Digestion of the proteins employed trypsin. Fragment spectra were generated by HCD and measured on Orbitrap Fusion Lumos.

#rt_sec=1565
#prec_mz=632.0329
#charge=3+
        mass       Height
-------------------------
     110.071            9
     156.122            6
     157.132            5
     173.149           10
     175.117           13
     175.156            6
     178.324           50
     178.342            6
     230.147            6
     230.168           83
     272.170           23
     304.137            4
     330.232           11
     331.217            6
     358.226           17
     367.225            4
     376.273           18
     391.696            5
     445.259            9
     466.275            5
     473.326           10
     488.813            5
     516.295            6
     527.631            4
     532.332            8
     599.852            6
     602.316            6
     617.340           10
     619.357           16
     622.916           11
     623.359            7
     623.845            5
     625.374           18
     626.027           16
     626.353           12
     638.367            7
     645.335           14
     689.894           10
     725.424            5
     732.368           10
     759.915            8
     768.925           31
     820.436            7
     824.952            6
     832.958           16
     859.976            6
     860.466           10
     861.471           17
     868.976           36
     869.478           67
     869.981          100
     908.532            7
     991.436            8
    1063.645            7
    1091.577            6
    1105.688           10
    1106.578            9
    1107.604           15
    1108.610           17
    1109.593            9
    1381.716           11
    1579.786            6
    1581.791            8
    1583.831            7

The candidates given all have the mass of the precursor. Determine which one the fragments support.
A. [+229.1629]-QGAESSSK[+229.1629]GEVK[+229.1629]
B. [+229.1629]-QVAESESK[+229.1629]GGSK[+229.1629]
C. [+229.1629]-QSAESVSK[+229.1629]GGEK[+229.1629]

It's C: [+229.1629]-QSAESVSK[+229.1629]GGEK[+229.1629]. Matched b and y ions stand at 6 for A, 5 for B and 16 for C.

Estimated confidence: 0.99
Peak identities: 230.168 [intact tag]; 330.232 [a1]; 358.226 [b1]; 376.273 [y1]; 445.259 [b2]; 488.813 [y5++]; 516.295 [b3]; 532.332 [y6++]; 617.340 [a4]; 619.357 [y4]; 625.374 [y8++]; 626.027 [precursor-H2O+++]; 626.353 [precursor-NH3+++]; 638.367 [b8++]; 645.335 [b4]; 689.894 [y9++]; 725.424 [y10++]; 732.368 [b5]; 759.915 [b11++]; 768.925 [y11++]; 1063.645 [y6]